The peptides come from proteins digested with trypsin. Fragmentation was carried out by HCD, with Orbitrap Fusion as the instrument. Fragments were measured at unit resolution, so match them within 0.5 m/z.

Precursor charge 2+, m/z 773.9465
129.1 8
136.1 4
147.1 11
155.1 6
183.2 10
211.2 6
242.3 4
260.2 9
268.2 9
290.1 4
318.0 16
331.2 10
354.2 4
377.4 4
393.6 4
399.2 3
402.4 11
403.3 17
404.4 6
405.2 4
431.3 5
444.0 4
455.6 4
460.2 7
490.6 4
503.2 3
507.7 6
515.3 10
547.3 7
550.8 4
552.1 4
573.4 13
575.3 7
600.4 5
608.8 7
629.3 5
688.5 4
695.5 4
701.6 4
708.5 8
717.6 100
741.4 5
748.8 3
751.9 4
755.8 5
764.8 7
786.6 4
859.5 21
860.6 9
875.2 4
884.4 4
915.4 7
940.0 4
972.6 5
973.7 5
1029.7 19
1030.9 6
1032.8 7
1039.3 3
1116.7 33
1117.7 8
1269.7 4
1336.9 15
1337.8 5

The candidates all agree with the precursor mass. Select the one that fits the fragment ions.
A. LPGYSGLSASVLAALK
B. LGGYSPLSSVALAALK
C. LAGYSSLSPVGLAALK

Answer: A

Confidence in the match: firm, 99%
Peak annotations: y15(2+) 717.6, y12 1116.7, y9 859.5, y11 1029.7, a4 403.3, y14 1336.9, y4 402.4, y1 147.1, y3 331.2, a2 183.2, y5 or y11(2+) 515.3, b3 268.2, y9 M+1 860.6, y2 260.2, y15-H2O(2+) 708.5, y1-H2O 129.1, b10-H2O 915.4, a6 547.3, b6 575.3, b2 211.2, b4 431.3, y14 M+1 1337.8, y10 972.6, y7 701.6, imm Y 136.1, b14-H2O 1269.7, b7 688.5